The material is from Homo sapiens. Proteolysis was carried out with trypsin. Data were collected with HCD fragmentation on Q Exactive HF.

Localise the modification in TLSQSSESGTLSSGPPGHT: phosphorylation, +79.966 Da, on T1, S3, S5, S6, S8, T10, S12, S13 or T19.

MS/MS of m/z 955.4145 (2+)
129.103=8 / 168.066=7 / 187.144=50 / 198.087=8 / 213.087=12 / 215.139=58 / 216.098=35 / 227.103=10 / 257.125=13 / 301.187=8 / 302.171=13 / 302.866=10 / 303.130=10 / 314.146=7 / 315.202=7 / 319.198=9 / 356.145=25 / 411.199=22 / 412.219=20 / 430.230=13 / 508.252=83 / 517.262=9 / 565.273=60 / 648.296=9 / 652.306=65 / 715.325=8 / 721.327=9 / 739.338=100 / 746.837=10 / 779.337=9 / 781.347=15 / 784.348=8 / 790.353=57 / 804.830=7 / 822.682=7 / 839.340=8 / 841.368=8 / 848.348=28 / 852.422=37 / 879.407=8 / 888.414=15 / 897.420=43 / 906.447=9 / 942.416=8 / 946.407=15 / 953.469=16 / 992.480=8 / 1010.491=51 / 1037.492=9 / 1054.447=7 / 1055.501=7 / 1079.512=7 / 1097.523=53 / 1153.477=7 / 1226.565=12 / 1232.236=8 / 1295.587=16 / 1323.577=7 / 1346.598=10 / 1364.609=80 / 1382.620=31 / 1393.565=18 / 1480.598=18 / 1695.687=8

What is seen for b5+ at 517.262 and y14+ at 1393.565 fits S6 and does not fit S5. The site that agrees with y12+ at 1097.523 and y13+ at 1226.565 is S6 and not S8. ion(s): b3+ at 302.171, y14+ at 1393.565 and y15+ at 1480.598 | fits: S6 | does not fit: S3. It sits on S6: TLSQSS[Phospho]ESGTLSSGPPGHT.

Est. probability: 99%
Peak assignments:
m/z 739.34: y8+
m/z 508.25: y5+
m/z 652.31: y7+
m/z 565.27: y6+
m/z 215.14: b2+
m/z 1097.52: y12+
m/z 1010.49: y11+
m/z 187.14: a2+
m/z 852.42: y9+
m/z 216.10: internal SQ
m/z 1382.62: y15-H3PO4+
m/z 848.35: y17++
m/z 411.20: y4+
m/z 412.22: b4-H2O+
m/z 1480.60: y15+
m/z 1393.57: y14+
m/z 1295.59: y14-H3PO4+
m/z 953.47: y10+
m/z 946.41: prec-H2O++
m/z 302.17: b3+
m/z 257.13: y2+
m/z 430.23: b4+
m/z 1226.57: y13+
m/z 303.13: internal SQS
m/z 721.33: y8-H2O+
m/z 648.30: y14-H3PO4++
m/z 517.26: b5+
m/z 839.34: y17-H2O++
m/z 1695.69: y17+
m/z 992.48: y11-H2O+
m/z 715.33: b7-H3PO4+
m/z 198.09: internal SQ-H2O
m/z 314.15: y3+
m/z 804.83: y16++
m/z 1153.48: b11-H2O+
m/z 1079.51: y12-H2O+